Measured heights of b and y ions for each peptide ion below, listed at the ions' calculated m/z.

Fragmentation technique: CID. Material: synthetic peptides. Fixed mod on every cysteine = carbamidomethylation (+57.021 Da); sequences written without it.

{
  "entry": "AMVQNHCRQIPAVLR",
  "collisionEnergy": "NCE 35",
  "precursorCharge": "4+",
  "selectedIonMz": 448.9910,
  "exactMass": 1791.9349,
  "peaks": [[1125.504,11,"b9"],[861.456,26,"y14++"],[841.344,27,"b7"],[796.504,19,"y7"],[753.377,69,"b13++"],[746.402,17,"y12++"],[703.843,501,"b12++"],[682.372,85,"y11++"],[681.314,40,"b6"],[668.445,60,"y6"],[668.324,60,"b11++"],[625.351,57,"y10++"],[619.798,1086,"b10++"],[574.640,1639,"y14+++"],[563.256,168,"b9++"],[555.361,1127,"y5"],[544.255,135,"b5"],[540.282,201,"b14+++"],[530.960,10000,"y13+++"],[502.587,224,"b13+++"],[499.226,266,"b8++"],[497.937,880,"y12+++"],[469.564,285,"b12+++"],[458.309,334,"y4"],[455.251,50,"y11+++"],[430.212,2245,"b4"],[421.176,1812,"b7++"],[417.236,332,"y10+++"],[413.534,670,"b10+++"],[398.756,291,"y7++"],[387.271,440,"y3"],[375.840,259,"b9+++"],[341.160,99,"b6++"],[334.726,183,"y6++"],[318.207,110,"y8+++"],[302.153,122,"b3"],[288.203,330,"y2"],[278.184,657,"y5++"],[229.658,27,"y4++"],[203.085,446,"b2"],[194.139,70,"y3++"],[175.119,624,"y1"]]
}

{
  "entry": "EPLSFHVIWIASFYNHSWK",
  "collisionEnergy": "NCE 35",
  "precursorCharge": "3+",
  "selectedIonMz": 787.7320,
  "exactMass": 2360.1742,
  "peaks": [[1787.902,38,"y14"],[1690.863,7,"b14"],[1527.799,12,"b13"],[1438.690,77,"y11"],[1380.731,32,"b12"],[1293.699,32,"b11"],[1252.611,439,"y10"],[1222.662,65,"b10"],[1139.527,2263,"y9"],[1116.573,163,"y18++"],[1109.578,717,"b9"],[1108.042,589,"b18++"],[1068.490,5269,"y8"],[1015.002,192,"b17++"],[981.458,1760,"y7"],[971.486,261,"b16++"],[923.499,352,"b8"],[902.956,271,"b15++"],[845.935,71,"b14++"],[834.389,3835,"y6"],[825.925,1266,"y13++"],[776.391,10000,"y12++"],[764.403,418,"b13++"],[719.849,807,"y11++"],[711.346,399,"b6"],[690.869,300,"b12++"],[671.326,1521,"y5"],[647.353,172,"b11++"],[626.809,1193,"y10++"],[611.835,78,"b10++"],[574.287,112,"b5"],[570.267,2407,"y9++"],[557.283,701,"y4"],[555.293,241,"b9++"],[534.749,2052,"y8++"],[491.233,867,"y7++"],[462.253,62,"b8++"],[427.219,103,"b4"],[420.224,850,"y3"],[417.698,273,"y6++"],[405.711,72,"b7++"],[340.187,74,"b3"],[336.167,110,"y5++"],[333.192,513,"y2"],[279.145,32,"y4++"],[227.103,35,"b2"]]
}

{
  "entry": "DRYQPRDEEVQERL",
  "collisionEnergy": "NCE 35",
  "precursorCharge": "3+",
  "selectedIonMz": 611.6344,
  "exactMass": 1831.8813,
  "peaks": [[1545.693,3,"b12"],[1288.592,12,"b10"],[1270.639,10,"y10"],[1189.523,2,"b9"],[1173.586,253,"y9"],[1060.481,29,"b8"],[1017.485,1080,"y8"],[931.438,243,"b7"],[902.458,2306,"y7"],[859.434,260,"y13++"],[851.401,872,"b13++"],[816.411,533,"b6"],[781.384,7031,"y12++"],[773.415,10000,"y6"],[773.350,10000,"b12++"],[708.829,3723,"b11++"],[699.852,2229,"y11++"],[660.310,1075,"b5"],[644.799,4558,"b10++"],[644.373,4558,"y5"],[635.823,2419,"y10++"],[595.265,2703,"b9++"],[587.297,1445,"y9++"],[563.257,4253,"b4"],[545.304,3850,"y4"],[530.744,2430,"b8++"],[509.246,661,"y8++"],[435.199,669,"b3"],[408.709,2947,"b6++"],[387.211,176,"y6++"],[330.659,159,"b5++"],[322.690,175,"y5++"],[288.203,1741,"y2"],[282.132,133,"b4++"],[273.156,176,"y4++"],[272.135,812,"b2"],[218.103,69,"b3++"],[209.126,199,"y3++"]]
}

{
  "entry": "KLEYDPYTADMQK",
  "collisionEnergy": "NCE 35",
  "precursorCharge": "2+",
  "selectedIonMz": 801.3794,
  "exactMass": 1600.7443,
  "peaks": [[1473.657,1368,"y12"],[1455.646,721,"b12"],[1360.573,1429,"y11"],[1327.588,685,"b11"],[1231.530,1733,"y10"],[1196.547,2258,"b10"],[1081.520,391,"b9"],[1068.467,1780,"y9"],[1010.483,388,"b8"],[953.440,10000,"y8"],[909.435,610,"b7"],[856.387,250,"y7"],[746.372,547,"b6"],[737.332,5508,"y12++"],[728.327,790,"b12++"],[693.324,1039,"y6"],[664.297,164,"b11++"],[649.319,7490,"b5"],[598.777,243,"b10++"],[592.276,1055,"y5"],[541.264,271,"b9++"],[534.292,768,"b4"],[521.239,990,"y4"],[477.223,152,"y8++"],[455.221,111,"b7++"],[428.697,351,"y7++"],[406.212,1232,"y3"],[371.229,696,"b3"],[347.165,19,"y6++"],[275.171,234,"y2"],[242.186,414,"b2"]]
}

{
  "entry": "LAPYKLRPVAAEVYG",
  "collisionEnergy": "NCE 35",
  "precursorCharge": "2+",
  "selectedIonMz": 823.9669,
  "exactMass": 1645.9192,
  "peaks": [[1533.842,4,"y14"],[1462.805,367,"y13"],[1408.831,660,"b13"],[1365.753,195,"y12"],[1309.763,751,"b12"],[1202.689,553,"y11"],[1180.720,829,"b11"],[1109.683,765,"b10"],[1074.594,1752,"y10"],[1038.646,751,"b9"],[961.510,1281,"y9"],[939.577,42,"b8"],[842.525,2310,"b7"],[805.409,1598,"y8"],[786.451,4080,"b14++"],[767.425,772,"y14++"],[731.906,10000,"y13++"],[708.356,53,"y7"],[704.919,6362,"b13++"],[686.424,729,"b6"],[683.380,79,"y12++"],[655.385,2939,"b12++"],[609.288,91,"y6"],[590.864,269,"b11++"],[573.340,164,"b5"],[555.345,111,"b10++"],[538.251,120,"y5"],[519.827,91,"b9++"],[481.259,18,"y9++"],[470.292,38,"b8++"],[467.214,124,"y4"],[445.245,142,"b4"],[338.171,117,"y3"],[282.181,37,"b3"],[239.103,111,"y2"]]
}

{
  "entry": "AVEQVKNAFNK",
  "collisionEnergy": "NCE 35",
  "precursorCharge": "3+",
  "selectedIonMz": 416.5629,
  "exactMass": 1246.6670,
  "peaks": [[987.526,3,"b9"],[840.457,5,"b8"],[820.468,13,"y7"],[769.420,14,"b7"],[721.399,15,"y6"],[655.377,24,"b6"],[593.304,333,"y5"],[588.822,429,"y10++"],[551.288,14,"b10++"],[539.288,10000,"y9++"],[527.282,281,"b5"],[494.267,6,"b9++"],[479.261,62,"y4"],[474.767,264,"y8++"],[428.214,26,"b4"],[420.732,2,"b8++"],[410.737,770,"y7++"],[408.224,173,"y3"],[385.214,56,"b7++"],[361.203,85,"y6++"],[328.192,217,"b6++"],[300.155,39,"b3"],[297.156,70,"y5++"],[261.156,13,"y2"],[240.134,36,"y4++"],[171.113,638,"b2"],[147.113,69,"y1"],[131.081,3,"y2++"]]
}

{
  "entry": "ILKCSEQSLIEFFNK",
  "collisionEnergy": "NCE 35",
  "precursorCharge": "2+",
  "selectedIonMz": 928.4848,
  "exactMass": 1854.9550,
  "peaks": [[1709.857,486,"b14"],[1629.794,356,"y13"],[1595.814,752,"b13"],[1501.699,3315,"y12"],[1448.745,1017,"b12"],[1341.668,2061,"y11"],[1301.677,1841,"b11"],[1254.636,1060,"y10"],[1172.634,2487,"b10"],[1125.594,1530,"y9"],[1059.550,1183,"b9"],[997.535,1559,"y8"],[946.466,743,"b8"],[910.503,10000,"y7"],[871.943,2583,"y14++"],[859.434,944,"b7"],[855.432,1261,"b14++"],[815.401,8530,"y13++"],[798.411,836,"b13++"],[797.419,2185,"y6"],[751.353,290,"y12++"],[731.376,1110,"b6"],[724.876,124,"b12++"],[684.335,3530,"y5"],[671.338,137,"y11++"],[651.342,258,"b11++"],[602.333,439,"b5"],[563.301,224,"y9++"],[555.293,2153,"y4"],[530.279,73,"b9++"],[515.301,1066,"b4"],[499.271,111,"y8++"],[473.737,111,"b8++"],[430.221,287,"b7++"],[408.224,754,"y3"],[355.270,158,"b3"],[261.156,57,"y2"]]
}

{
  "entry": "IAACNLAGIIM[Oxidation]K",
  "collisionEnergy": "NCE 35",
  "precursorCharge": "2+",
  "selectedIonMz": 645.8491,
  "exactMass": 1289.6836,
  "peaks": [[1177.607,503,"y11"],[1144.585,1436,"b11"],[1106.570,3440,"y10"],[1035.533,2644,"y9"],[997.550,1698,"b10"],[884.466,4036,"b9"],[875.502,4114,"y8"],[771.382,753,"b8"],[761.459,2111,"y7"],[714.360,2468,"b7"],[648.375,167,"y6"],[589.307,1545,"y11++"],[577.338,10000,"y5"],[553.788,8071,"y10++"],[530.239,1582,"b5"],[520.316,1392,"y4"],[518.270,1448,"y9++"],[438.255,285,"y8++"],[416.196,656,"b4"],[407.232,6851,"y3"],[294.148,2512,"y2"],[256.166,591,"b3"],[185.128,252,"b2"]]
}

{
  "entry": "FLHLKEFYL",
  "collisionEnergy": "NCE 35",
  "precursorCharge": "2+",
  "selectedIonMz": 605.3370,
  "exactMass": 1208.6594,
  "peaks": [[1078.572,453,"b8"],[949.514,1096,"y7"],[915.509,1268,"b7"],[812.455,1877,"y6"],[768.440,209,"b6"],[699.371,1240,"y5"],[639.398,263,"b5"],[571.276,128,"y4"],[539.790,4614,"b8++"],[531.803,420,"y8++"],[511.303,825,"b4"],[475.261,10000,"y7++"],[458.258,225,"b7++"],[442.234,106,"y3"],[398.219,1454,"b3"],[320.202,10,"b5++"],[295.165,757,"y2"],[261.160,180,"b2"]]
}

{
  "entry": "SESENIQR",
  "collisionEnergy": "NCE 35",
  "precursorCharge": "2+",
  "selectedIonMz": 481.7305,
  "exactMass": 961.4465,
  "peaks": [[875.422,23,"y7"],[788.342,919,"b7"],[746.379,10000,"y6"],[660.284,1240,"b6"],[659.347,1048,"y5"],[547.199,238,"b5"],[530.305,1548,"y4"],[438.215,314,"y7++"],[433.157,618,"b4"],[416.262,942,"y3"],[373.693,847,"y6++"],[304.114,729,"b3"],[303.178,1912,"y2"],[217.082,3169,"b2"],[175.119,1158,"y1"]]
}

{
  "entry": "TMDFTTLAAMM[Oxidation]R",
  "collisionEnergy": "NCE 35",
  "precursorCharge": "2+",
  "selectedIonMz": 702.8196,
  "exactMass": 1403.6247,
  "peaks": [[1230.520,995,"b11"],[1172.544,2112,"y10"],[1083.485,453,"b10"],[1057.517,4219,"y9"],[952.444,1155,"b9"],[910.448,2428,"y8"],[881.407,1925,"b8"],[810.370,2489,"b7"],[809.401,2817,"y7"],[708.353,900,"y6"],[596.238,2839,"b5"],[595.269,10000,"y5"],[586.776,778,"y10++"],[529.262,496,"y9++"],[524.232,7417,"y4"],[495.191,804,"b4"],[453.195,3821,"y3"],[405.204,44,"y7++"],[348.122,2756,"b3"],[322.154,1180,"y2"],[233.095,747,"b2"]]
}

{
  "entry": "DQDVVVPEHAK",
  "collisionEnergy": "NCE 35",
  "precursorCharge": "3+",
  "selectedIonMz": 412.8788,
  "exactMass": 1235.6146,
  "peaks": [[882.420,6,"b8"],[779.441,479,"y7"],[753.378,13,"b7"],[680.373,997,"y6"],[656.325,1000,"b6"],[581.304,10000,"y5"],[561.301,149,"y10++"],[557.257,5918,"b5"],[545.762,128,"b10++"],[510.243,332,"b9++"],[497.272,4912,"y9++"],[484.251,286,"y4"],[458.188,999,"b4"],[439.758,852,"y8++"],[390.224,2825,"y7++"],[359.120,1864,"b3"],[355.209,291,"y3"],[340.690,2002,"y6++"],[291.156,7930,"y5++"],[244.093,1776,"b2"],[218.150,99,"y2"],[178.108,42,"y3++"],[147.113,124,"y1"]]
}